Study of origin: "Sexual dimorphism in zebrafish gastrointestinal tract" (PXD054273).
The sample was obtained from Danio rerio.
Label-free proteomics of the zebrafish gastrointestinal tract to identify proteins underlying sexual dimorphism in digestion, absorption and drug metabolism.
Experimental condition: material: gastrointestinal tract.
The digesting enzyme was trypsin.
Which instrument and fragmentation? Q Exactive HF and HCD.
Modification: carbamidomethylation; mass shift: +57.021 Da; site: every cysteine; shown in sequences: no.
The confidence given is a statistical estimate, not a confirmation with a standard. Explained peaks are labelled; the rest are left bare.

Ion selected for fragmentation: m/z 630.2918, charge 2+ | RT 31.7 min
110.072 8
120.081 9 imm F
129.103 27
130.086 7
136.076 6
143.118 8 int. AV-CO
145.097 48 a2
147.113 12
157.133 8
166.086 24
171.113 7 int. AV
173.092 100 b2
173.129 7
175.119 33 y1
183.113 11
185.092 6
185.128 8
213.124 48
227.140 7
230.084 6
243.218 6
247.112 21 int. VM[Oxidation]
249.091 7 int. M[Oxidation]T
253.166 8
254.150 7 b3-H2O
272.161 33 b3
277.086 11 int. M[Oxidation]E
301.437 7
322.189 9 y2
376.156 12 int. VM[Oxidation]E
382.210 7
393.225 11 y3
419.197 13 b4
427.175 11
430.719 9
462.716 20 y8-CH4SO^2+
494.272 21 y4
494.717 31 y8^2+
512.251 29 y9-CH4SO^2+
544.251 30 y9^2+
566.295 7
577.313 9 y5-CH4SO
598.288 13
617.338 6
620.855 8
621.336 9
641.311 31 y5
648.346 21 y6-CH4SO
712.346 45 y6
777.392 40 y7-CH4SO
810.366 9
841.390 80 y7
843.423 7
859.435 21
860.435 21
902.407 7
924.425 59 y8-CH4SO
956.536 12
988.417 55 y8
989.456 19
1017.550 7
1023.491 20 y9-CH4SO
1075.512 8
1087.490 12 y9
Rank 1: TAVM[Oxidation]EAM[Oxidation]TAFR
Certainty: 99%
Monoisotopic mass: 1258.5686 Da; Precursor mass error: +0.4 ppm; Bond coverage: 9 of 10; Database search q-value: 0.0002; Organism: Danio rerio; Neutral mass: 1258.569 Da